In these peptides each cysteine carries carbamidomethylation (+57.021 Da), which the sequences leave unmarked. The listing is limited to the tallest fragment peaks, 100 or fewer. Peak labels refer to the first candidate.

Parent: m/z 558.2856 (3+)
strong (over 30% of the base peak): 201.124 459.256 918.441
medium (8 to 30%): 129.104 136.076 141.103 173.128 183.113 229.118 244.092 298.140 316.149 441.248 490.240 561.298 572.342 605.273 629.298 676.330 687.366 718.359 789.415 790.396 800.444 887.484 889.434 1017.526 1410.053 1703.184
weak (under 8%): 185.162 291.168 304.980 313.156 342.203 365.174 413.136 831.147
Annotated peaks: 561.298 = y4, 676.330 = y5, 789.415 = y6, 1017.526 = y8, 129.104 = y1-H2O
Best candidate: LNEGELVELDEERK
How sure: 90%
Mods: none; Molecular formula: C70H117N19O28; Calculated monoisotopic mass: 1671.8315 Da; Precursor mass error: +2.0 ppm; Protein: Band 7 domain-containing protein (SP_2132, A0A0H2US28); Position in protein: 295-308; Taxon: Streptococcus pneumoniae; Neutral mass: 1671.835 Da
Probable second peptide in the scan: DLSIDIPAGSK [z=2] - 229.118 = b2, 291.168 = y3, 459.256 = y5, 572.342 = y6, 687.366 = y7, 887.484 = y9

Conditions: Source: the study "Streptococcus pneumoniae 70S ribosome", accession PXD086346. Origin (species): Streptococcus pneumoniae TIGR4. Sample conditions: strain: TIGR4; material: purified 70S ribosome; genotype: wild type; extract: in-gel trypsin digest, three gel slices. The peptides result from digestion with trypsin. Mass spectrometer used: Q Exactive HF.